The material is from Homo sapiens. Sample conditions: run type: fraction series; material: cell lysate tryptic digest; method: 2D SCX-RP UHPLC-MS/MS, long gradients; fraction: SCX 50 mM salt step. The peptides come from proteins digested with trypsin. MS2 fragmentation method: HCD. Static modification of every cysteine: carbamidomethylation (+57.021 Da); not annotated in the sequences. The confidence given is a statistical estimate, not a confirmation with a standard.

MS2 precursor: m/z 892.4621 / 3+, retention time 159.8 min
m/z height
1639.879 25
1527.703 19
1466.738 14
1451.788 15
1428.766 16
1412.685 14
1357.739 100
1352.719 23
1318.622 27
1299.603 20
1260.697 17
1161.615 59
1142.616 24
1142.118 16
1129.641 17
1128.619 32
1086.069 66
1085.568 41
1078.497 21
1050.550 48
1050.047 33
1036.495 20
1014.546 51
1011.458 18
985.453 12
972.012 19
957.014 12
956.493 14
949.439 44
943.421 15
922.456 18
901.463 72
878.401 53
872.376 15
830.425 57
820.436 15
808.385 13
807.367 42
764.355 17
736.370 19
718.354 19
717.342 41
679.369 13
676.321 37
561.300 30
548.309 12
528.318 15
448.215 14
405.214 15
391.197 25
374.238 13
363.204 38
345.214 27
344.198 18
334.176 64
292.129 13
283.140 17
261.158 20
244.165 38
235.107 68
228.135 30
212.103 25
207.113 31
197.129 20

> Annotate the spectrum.
244.17 y2+ +PK, 345.21 y3+ +T, 717.34 y6+ +NEE, 830.43 y7+ +L, 901.46 y8+ +A, 1014.55 y9+ +L, 1161.62 y10+ +F, 1260.70 y11+ +V, 1357.74 y12+ +P, 679.37 y12++, 1428.77 y13+ +A, 1639.88 y15+ +PN, 820.44 y15++, 235.11 b2+ +AY, 334.18 b3+ +V, 548.31 b5+ +IT, 736.37 b7+ +GM, 922.46 b8+ +W, 1036.50 b9+ +N, 1318.62 b12+ +PNA, 718.35 b7-H2O+, 207.11 a2+, 197.13 internal-PV, 212.10 internal-NP, 228.14 internal-LN, 261.16 internal-FL, 283.14 internal-PNA, 344.20 internal-PVF, 528.32 internal-PVFLA

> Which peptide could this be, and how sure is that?
AYVITGMWNPNAPVFLALNEETPK
Reliability: very strong, 99%